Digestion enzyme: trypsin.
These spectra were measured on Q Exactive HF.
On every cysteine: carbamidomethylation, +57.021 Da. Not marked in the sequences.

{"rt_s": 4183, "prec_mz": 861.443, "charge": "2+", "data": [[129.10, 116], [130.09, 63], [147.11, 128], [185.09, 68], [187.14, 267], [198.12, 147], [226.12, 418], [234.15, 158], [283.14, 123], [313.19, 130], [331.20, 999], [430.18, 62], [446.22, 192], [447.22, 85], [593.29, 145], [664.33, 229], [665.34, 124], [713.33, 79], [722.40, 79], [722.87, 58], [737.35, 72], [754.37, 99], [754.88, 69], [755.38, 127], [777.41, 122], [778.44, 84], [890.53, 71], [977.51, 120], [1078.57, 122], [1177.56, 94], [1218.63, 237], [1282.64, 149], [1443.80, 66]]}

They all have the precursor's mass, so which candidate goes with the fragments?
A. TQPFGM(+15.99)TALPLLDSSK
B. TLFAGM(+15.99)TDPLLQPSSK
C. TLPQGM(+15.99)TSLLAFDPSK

Choice C, TLPQGM(+15.99)TSLLAFDPSK.

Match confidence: confident, 99%
Labelled peaks:
331.20,y3
226.12,int. PQ
187.14,a2
1218.63,y12-CH4SO
664.33,y6
446.22,y4
234.15,y2
1282.64,y12
198.12,int. PQ-CO
593.29,y5
313.19,y3-H2O
147.11,y1
283.14,int. PQG
777.41,y7
1078.57,y10
129.10,y1-H2O
754.37,y14 2+
185.09,int. PS
130.09,y1-NH3
430.18,int. PQGM(+15.99)